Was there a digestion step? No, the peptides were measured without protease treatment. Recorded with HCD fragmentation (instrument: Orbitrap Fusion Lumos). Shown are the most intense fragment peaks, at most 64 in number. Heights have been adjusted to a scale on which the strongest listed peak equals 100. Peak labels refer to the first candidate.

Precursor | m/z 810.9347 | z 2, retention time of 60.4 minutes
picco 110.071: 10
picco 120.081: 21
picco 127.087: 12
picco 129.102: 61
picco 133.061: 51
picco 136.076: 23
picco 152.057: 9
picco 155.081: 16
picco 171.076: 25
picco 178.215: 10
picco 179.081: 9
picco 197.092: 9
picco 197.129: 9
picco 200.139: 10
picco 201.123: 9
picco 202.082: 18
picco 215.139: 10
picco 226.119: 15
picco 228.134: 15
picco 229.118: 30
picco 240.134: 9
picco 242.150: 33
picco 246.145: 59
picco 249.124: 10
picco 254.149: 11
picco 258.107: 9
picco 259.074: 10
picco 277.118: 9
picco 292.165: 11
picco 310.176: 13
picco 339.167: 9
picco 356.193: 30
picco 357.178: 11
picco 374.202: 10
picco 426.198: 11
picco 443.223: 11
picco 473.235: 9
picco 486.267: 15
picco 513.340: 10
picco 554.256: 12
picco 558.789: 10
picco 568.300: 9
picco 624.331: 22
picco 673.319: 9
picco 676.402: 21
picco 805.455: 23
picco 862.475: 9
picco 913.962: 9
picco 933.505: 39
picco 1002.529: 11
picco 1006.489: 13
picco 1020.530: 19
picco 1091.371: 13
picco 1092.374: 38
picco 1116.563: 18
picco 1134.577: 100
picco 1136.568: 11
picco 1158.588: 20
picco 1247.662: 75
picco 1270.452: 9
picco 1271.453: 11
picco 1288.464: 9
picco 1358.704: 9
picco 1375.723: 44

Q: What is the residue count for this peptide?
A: Its length is 15 residues.

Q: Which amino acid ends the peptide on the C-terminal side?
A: Asparagine [N].

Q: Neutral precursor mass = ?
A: 1619.855 Da, where the mass equals 2 times (m/z − 1.00728).

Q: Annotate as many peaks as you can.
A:
133.061 y1
246.145 y2
374.202 y3
513.340 b5
676.402 b6
862.475 b8
933.505 b9
1020.530 b10
1134.577 b11
1247.662 b12
624.331 b12++
1375.723 b13
228.134 y2-H2O
229.118 y2-NH3
356.193 y3-H2O
357.178 y3-NH3
1002.529 b10-H2O
1116.563 b11-H2O
558.789 b11-H2O++
1358.704 b13-NH3
197.129 internal TI-H2O
202.082 internal SN
215.139 internal TI
242.150 internal IQ
258.107 internal EGA
443.223 internal SNIQ
136.076 Imm-Y

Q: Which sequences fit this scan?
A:
* KIGTIYEGASNIQLN	very high

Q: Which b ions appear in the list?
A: b5, b6, b8, b9, b10, b11, b12 and b13.